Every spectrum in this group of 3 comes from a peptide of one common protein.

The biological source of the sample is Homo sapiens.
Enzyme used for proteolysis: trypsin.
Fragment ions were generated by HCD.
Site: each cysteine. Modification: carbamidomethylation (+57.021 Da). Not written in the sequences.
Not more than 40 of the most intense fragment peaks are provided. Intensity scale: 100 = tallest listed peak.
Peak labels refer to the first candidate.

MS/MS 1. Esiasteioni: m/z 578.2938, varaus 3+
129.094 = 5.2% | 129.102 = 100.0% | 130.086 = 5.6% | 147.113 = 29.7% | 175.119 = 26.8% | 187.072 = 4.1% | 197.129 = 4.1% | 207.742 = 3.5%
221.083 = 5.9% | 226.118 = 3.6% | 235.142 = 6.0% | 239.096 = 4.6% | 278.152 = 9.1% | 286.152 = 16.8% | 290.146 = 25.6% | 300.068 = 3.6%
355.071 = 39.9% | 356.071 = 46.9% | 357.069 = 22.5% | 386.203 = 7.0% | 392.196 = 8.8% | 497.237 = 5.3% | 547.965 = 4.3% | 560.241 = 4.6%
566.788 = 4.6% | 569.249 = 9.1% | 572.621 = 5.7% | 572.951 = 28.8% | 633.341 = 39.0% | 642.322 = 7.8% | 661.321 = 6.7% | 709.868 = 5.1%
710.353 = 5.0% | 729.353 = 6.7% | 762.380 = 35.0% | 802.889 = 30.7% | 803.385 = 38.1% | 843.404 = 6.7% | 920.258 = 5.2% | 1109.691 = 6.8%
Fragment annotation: {"y1-H2O+": 129.102, "y1-NH3+": 130.086, "y1+": 147.113, "y2+": 278.152, "b4+": 386.203, "y3+": 392.196, "b5-NH3+": 497.237, "precursor-NH3+++": 572.621, "y5+": 633.341, "b6+": 642.322, "b7+": 729.353, "y6+": 762.380, "y14++": 802.889, "y14++ 13C": 803.385, "b8+": 843.404}
Peptide call: KGEAQQSNKELQNMK [very strong, 99%]

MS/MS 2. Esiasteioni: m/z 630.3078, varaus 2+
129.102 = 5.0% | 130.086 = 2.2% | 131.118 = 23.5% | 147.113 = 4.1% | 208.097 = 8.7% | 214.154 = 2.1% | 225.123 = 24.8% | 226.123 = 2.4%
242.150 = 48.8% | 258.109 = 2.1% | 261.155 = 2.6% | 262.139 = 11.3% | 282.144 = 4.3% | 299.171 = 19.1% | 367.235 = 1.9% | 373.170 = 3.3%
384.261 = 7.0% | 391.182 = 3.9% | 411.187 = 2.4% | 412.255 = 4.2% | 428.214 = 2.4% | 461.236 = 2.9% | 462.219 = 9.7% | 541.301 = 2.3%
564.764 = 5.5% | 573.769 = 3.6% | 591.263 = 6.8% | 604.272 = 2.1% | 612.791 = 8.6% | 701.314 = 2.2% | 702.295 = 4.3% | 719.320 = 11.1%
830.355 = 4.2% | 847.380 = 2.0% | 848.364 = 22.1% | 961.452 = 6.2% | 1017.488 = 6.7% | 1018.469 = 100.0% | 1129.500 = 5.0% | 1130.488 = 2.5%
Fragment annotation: {"y1-H2O+": 129.102, "y1-NH3+": 130.086, "y1+": 147.113, "a2+": 214.154, "b2-NH3+": 225.123, "b2+": 242.150, "int(EQ)": 258.109, "y2+": 262.139, "b3-NH3+": 282.144, "b3+": 299.171, "y3-H2O+": 373.170, "a4+": 384.261, "y3+": 391.182, "b4+": 412.255, "int(QGLE)": 428.214, "y4+": 462.219, "b5+": 541.301, "y10-H2O++": 564.764, "y10++": 573.769, "y5+": 591.263, "y6-H2O+": 701.314, "y6-NH3+": 702.295, "y6+": 719.320, "y7-H2O+": 830.355, "y7+": 848.364, "y8+": 961.452, "y9+": 1018.469, "y10-NH3+": 1129.500}
Peptide call: LQGLEQEAEN[Deamidated]K [very strong, 99%]

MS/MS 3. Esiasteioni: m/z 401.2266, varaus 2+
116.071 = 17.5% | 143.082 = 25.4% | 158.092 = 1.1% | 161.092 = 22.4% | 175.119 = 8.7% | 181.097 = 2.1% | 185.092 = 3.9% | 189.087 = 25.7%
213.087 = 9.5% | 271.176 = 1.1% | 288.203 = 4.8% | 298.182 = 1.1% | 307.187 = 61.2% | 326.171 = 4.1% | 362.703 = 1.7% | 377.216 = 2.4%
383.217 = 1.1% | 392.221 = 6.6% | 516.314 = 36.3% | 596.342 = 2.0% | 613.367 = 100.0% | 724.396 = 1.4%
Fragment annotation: {"y1-NH3+": 158.092, "a2+": 161.092, "y1+": 175.119, "int(PD-CO)": 185.092, "b2+": 189.087, "int(PD)": 213.087, "y2-NH3+": 271.176, "y2+": 288.203, "y5-H2O++": 298.182, "y5++": 307.187, "int(PDL)": 326.171, "precursor-H2O++": 392.221, "y4+": 516.314, "y5-NH3+": 596.342, "y5+": 613.367}
Peptide call: STPDLLR [strong, 95%]

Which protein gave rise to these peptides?
Cingulin (CGN, Q9P2M7).

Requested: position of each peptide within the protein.
STPDLLR (294-300), KGEAQQSNKELQNMK (414-428), LQGLEQEAENK (943-953).

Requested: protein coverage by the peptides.
The peptides cover 33 of the 1203 residues, i.e. 3%.